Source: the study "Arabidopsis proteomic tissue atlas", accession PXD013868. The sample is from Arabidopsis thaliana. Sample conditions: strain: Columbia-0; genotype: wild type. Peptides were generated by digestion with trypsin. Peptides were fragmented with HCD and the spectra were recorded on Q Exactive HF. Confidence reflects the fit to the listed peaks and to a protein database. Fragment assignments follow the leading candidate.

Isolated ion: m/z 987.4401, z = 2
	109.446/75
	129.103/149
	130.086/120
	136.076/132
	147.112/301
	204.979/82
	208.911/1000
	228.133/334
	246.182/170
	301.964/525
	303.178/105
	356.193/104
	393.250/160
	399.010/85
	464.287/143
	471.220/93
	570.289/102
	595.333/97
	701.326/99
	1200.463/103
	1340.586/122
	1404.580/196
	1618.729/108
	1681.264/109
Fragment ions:
147.112: y1
246.182: y2
393.250: y3
464.287: y4
595.333: y5
1404.580: y11
228.133: b2
356.193: b3
471.220: b4
570.289: b5
129.103: y1-H2O
130.086: y1-NH3
1340.586: y11-CH4SO
Proposed peptide: LNQDVM[+15.9949]EEM[+15.9949]EQMAFVK, likely; else LNQDVMEEM[+15.9949]EQM[+15.9949]AFVK, long shot
The peaks do not settle the modification site.